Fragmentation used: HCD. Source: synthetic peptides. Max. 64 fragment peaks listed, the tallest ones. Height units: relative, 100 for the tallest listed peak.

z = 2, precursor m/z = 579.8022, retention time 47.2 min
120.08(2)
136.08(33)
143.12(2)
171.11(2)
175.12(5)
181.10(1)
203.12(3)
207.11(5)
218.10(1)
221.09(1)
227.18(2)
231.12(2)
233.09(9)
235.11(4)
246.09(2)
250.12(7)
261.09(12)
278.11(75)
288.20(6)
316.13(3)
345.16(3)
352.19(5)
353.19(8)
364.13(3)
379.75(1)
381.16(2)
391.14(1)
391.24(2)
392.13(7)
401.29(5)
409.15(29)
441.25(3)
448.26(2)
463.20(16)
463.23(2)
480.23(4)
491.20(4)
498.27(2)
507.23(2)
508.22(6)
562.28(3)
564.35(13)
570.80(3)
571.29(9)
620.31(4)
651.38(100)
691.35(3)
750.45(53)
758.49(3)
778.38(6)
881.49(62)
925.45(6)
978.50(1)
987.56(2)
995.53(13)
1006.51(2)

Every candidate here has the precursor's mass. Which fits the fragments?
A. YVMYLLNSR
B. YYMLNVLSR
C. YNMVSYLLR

C; YNMVSYLLR.

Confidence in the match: secure
Fragment ions:
mz,ion
136.08,Y immonium
175.12,y1
203.12,MV-28 internal
218.10,NM-28 internal
227.18,LL internal
231.12,MV internal
246.09,NM internal
250.12,a2
261.09,b2-17
278.11,b2
288.20,y2
345.16,NMV internal
381.16,a3
391.14,b3-18
392.13,b3-17
401.29,y3
409.15,b3
441.25,y7^2
480.23,a4
491.20,b4-17
498.27,y8^2
508.22,b4
564.35,y4
570.80,prec-18^2
571.29,prec-17^2
651.38,y5
750.45,y6
881.49,y7
978.50,y8-17
995.53,y8